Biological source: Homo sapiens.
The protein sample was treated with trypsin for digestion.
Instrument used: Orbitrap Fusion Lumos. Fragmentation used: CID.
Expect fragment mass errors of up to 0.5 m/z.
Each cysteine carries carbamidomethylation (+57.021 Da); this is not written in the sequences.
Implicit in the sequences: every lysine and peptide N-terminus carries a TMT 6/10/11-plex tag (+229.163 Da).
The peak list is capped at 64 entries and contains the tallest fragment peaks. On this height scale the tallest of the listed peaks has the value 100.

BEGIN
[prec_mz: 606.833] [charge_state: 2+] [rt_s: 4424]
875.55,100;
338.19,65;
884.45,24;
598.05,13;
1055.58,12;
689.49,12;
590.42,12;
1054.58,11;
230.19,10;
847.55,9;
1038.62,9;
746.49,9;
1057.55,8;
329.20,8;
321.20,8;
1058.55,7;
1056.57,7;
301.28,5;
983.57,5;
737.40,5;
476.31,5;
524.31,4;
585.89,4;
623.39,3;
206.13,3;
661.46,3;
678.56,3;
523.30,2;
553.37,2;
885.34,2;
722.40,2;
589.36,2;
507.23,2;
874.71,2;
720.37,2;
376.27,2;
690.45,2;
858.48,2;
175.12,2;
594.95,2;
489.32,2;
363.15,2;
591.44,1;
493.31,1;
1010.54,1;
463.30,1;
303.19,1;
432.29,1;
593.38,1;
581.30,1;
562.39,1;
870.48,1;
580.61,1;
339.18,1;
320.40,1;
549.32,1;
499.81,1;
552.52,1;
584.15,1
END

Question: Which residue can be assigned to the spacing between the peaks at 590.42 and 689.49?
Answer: A difference of 99.07 is observed; it matches valine (V), residue mass 99.07.

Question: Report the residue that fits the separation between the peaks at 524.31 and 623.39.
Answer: That is a gap of 99.08, so it matches valine (V) (residue mass 99.07).

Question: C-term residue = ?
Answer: Arginine, R.

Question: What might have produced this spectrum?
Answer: VFNVGEYR (confidence 99%)

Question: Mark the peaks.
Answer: b(6) 875.55; y(2) 338.19; y(7) 884.45; parent-H2O^2 598.05; b(4) 689.49; b(3) 590.42; a(6) 847.55; b(7) 1038.62; b(5) 746.49; b(1) 329.20; y(2)-NH3 321.20; a(1) 301.28; y(6) 737.40; b(2) 476.31; y(4) 524.31; y(5) 623.39; a(4) 661.46; y(7) 13C 885.34; b(4) 13C 690.45; b(3) 13C 591.44

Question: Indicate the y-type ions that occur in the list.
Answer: y2, y4, y5, y6 and y7.

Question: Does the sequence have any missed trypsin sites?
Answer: No.

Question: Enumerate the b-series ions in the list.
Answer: b1, b2, b3, b4, b5, b6 and b7.